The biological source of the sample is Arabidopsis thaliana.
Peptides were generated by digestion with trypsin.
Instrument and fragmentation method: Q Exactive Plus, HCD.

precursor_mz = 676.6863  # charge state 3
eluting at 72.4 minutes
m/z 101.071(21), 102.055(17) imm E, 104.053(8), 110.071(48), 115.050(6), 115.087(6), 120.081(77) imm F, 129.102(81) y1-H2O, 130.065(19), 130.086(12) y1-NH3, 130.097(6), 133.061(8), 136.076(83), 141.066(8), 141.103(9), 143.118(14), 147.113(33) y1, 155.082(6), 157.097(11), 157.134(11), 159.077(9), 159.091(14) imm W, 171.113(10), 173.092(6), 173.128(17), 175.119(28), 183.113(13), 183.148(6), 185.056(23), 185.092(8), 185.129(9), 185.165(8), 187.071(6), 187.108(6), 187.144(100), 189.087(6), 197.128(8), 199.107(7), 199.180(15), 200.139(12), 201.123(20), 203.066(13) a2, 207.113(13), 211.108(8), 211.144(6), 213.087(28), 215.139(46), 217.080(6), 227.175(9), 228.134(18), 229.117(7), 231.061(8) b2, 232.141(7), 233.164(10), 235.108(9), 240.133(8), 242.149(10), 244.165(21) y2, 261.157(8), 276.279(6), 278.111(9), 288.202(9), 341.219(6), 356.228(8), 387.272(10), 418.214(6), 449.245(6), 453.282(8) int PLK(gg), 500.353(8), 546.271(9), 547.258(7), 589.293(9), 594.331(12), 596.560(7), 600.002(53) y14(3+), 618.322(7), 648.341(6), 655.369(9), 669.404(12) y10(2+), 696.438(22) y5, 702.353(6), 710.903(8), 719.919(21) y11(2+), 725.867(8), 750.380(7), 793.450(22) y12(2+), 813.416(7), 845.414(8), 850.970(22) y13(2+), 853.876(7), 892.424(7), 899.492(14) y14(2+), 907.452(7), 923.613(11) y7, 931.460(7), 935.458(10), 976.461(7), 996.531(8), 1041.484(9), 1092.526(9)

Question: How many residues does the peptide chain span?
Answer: Peptide length = 16 residues.

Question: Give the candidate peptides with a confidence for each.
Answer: DDPDFTWEVVKPLK(gg)PK
ID confidence: 98%